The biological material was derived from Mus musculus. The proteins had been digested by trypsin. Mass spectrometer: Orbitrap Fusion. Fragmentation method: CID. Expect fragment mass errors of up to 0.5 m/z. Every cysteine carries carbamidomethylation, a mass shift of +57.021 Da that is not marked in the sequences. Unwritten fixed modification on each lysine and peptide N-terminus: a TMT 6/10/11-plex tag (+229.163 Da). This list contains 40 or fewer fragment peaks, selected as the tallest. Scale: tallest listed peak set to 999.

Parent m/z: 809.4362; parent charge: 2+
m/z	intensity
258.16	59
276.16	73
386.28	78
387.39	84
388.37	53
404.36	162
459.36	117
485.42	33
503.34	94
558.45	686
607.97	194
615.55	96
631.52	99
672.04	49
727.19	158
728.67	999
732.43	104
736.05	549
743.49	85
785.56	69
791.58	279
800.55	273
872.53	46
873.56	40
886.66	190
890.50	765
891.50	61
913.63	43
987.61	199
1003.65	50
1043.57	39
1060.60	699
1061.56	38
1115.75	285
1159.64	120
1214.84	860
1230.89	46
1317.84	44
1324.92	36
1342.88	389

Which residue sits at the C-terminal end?
Glutamate, i.e. E.

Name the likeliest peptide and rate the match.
{"ASAVGIGTTQVQQE": "99%"}

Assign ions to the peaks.
* 258.16 = y2-H2O
* 276.16 = y2
* 386.28 = y3-H2O
* 388.37 = b2
* 404.36 = y3
* 459.36 = b3
* 485.42 = y4-H2O
* 503.34 = y4
* 558.45 = b4
* 615.55 = b5
* 631.52 = y5
* 728.67 = b6
* 732.43 = y6
* 785.56 = b7
* 800.55 = precursor-H2O²⁺
* 872.53 = y8-H2O
* 886.66 = b8
* 890.50 = y8
* 891.50 = y8 isotope
* 987.61 = b9
* 1003.65 = y9
* 1043.57 = y10-NH3
* 1060.60 = y10
* 1061.56 = y10 isotope
* 1115.75 = b10
* 1159.64 = y11
* 1214.84 = b11
* 1230.89 = y12
* 1317.84 = y13
* 1324.92 = b12-H2O
* 1342.88 = b12

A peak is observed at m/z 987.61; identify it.
m/z 987.61 represents b9, namely the first 9 residues (ASAVGIGTT), charge 1+.

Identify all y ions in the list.
y2, y3, y4, y5, y6, y8, y9, y10, y11, y12 and y13.